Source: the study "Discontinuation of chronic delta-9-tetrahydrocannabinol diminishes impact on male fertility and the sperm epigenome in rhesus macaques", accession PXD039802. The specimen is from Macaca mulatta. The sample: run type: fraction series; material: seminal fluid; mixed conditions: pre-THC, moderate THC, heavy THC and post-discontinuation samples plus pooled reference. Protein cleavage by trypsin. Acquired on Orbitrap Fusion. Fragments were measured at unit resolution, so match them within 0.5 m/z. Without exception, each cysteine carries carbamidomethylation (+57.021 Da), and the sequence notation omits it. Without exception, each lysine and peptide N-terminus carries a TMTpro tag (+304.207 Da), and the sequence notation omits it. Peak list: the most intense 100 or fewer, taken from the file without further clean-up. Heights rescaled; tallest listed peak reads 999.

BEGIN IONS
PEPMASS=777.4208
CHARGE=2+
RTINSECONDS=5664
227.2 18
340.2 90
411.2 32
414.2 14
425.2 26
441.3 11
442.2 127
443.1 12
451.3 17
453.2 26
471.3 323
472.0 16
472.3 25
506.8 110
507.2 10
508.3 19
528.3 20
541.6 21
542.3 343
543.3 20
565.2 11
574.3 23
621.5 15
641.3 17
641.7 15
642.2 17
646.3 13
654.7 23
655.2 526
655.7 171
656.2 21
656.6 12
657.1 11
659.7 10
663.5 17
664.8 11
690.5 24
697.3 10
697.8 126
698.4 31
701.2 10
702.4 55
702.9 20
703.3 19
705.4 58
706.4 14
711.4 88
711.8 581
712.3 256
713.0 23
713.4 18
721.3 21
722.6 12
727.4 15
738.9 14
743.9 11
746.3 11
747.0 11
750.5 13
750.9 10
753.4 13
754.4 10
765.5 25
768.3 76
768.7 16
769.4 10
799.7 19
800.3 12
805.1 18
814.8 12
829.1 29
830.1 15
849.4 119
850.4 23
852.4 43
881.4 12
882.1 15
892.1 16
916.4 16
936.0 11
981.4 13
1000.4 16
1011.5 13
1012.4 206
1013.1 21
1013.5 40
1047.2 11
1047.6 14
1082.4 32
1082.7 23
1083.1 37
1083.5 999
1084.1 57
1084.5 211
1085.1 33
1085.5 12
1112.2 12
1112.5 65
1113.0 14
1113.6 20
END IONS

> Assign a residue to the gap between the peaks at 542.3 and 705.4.
The two peaks differ by 163.1; this matches tyrosine (Y), residue mass 163.1.

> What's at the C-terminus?
Leucine or isoleucine, L/I.

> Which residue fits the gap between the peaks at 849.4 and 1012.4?
A gap of 163.0 fits tyrosine (Y), residue mass 163.1.

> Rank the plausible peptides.
1. HPYFYAPELL	high, 99%

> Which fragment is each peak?
442.2 b1, 443.1 b1 isotope, 453.2 y4-H2O, 471.3 y4, 506.8 b5++, 542.3 y5, 543.3 y5 isotope, 655.2 b8++, 702.4 b3, 705.4 y6, 706.4 y6 isotope, 711.8 b9++, 849.4 b4, 850.4 b4 isotope, 852.4 y7, 1012.4 b5, 1083.5 b6, 1112.5 y9

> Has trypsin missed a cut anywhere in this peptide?
There are none.

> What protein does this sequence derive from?
Albumin (ALB, Q28522), residues 162 to 171 (not unique: other genes encoding it, 3).

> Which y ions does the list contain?
y4, y5, y6, y7 and y9.